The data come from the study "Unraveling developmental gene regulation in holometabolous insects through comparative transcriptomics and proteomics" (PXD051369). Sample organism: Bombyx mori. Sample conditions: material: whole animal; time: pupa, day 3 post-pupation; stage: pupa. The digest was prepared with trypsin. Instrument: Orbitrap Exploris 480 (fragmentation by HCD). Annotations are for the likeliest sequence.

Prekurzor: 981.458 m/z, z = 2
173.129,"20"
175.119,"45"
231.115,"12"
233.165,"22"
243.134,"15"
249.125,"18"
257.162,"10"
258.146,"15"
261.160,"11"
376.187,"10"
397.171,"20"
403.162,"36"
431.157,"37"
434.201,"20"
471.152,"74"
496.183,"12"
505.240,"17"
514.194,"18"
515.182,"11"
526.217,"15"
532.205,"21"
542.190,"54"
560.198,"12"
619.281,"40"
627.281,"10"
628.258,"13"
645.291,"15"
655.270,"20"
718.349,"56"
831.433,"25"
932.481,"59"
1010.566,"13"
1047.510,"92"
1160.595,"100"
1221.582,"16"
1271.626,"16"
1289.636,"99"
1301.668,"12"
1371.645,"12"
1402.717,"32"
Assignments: 175.119 -> y1 +R | 434.201 -> y4 +SGD | 505.240 -> y5 +A | 619.281 -> y6 +N | 718.349 -> y7 +V | 831.433 -> y8 +I | 932.481 -> y9 +T | 1047.510 -> y10 +D | 1160.595 -> y11 +L | 1289.636 -> y12 +E | 1402.717 -> y13 +L | 560.198 -> b5 | 1271.626 -> y12-18 | 471.152 -> b4-18 | 542.190 -> b5-18 | 655.270 -> b6-18 | 249.125 -> a2 | 532.205 -> a5 | 243.134 -> internal LE | 397.171 -> internal N(-17.03)DAL | 431.157 -> internal FN(-17.03)DA
Rank 1: EFN(-17.03)DALELDTIVNASGDR, moderate
Neutral mass: 1960.901 Da